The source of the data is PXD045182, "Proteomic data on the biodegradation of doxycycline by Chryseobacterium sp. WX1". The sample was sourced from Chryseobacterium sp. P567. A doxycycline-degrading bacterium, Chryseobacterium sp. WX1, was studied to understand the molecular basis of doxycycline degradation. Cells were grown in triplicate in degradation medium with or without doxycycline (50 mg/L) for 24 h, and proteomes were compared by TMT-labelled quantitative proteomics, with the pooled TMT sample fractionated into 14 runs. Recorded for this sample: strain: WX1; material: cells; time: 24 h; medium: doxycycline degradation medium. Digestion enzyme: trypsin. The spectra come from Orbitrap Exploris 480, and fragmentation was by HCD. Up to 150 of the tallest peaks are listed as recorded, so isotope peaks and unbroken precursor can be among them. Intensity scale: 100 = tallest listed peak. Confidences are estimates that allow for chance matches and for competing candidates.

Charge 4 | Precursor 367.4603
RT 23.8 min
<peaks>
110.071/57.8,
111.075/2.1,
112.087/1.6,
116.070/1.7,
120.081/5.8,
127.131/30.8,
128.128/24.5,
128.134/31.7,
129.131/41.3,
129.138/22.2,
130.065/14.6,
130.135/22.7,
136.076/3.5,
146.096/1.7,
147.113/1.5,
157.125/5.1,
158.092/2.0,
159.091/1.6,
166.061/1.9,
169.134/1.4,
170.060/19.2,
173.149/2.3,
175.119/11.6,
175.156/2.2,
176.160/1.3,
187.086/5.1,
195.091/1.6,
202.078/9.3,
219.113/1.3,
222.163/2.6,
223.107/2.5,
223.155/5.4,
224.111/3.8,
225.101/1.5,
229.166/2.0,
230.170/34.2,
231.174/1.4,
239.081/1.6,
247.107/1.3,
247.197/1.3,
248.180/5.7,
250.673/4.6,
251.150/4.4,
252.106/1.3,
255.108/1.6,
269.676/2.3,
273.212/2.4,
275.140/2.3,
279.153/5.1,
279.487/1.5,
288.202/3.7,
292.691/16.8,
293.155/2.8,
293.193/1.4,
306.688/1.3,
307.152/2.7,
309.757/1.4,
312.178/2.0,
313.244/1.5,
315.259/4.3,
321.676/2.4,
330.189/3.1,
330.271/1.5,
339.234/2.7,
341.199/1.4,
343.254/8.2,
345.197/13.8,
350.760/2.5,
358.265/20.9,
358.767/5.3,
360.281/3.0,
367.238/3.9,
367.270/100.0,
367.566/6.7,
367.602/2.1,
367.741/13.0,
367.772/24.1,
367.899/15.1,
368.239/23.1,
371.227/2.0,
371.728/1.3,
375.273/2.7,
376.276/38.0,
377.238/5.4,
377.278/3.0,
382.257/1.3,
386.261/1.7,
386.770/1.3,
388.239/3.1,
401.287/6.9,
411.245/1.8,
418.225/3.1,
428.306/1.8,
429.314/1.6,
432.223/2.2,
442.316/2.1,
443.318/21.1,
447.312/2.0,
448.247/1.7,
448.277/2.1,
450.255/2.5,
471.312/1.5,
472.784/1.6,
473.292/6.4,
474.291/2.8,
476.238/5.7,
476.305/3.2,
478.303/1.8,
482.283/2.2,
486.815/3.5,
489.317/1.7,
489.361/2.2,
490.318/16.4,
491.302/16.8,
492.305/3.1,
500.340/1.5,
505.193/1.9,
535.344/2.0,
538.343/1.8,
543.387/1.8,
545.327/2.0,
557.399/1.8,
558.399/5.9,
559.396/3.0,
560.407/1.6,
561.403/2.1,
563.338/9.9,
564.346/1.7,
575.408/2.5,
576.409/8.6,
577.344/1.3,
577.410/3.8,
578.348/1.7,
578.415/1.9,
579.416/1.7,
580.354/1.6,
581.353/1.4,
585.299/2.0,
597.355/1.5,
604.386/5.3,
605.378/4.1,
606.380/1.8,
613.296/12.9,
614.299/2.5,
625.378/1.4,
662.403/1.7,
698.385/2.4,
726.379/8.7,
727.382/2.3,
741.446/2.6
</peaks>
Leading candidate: [+229.1629]-DMHIHLDK[+229.1629] - 99%
Mods: a TMT 6/10/11-plex tag on the N-terminus and a TMT 6/10/11-plex tag on K8; Calculated mass: 1465.8117 Da; Intensity explained: 43%
Peak labels:
110.071 immonium H
129.131 reporter ion
376.276 y1
230.170 tag ion
128.134 reporter ion
127.131 reporter ion
128.128 reporter ion
130.135 reporter ion
129.138 reporter ion
358.265 y1-H2O
491.302 y2
345.197 b1
613.296 b3
726.379 b4
473.292 y2-H2O
476.238 b2
604.386 y3
492.305 y2 M+1
377.278 y1 M+1
474.291 y2-H2O M+1
307.152 b3++
741.446 y4
614.299 b3 M+1
698.385 a4
727.382 b4 M+1
432.223 b5++
111.075 immonium H M+1
585.299 a3
371.227 y4++
448.247 a2
231.174 tag ion M+1
371.728 y4++ M+1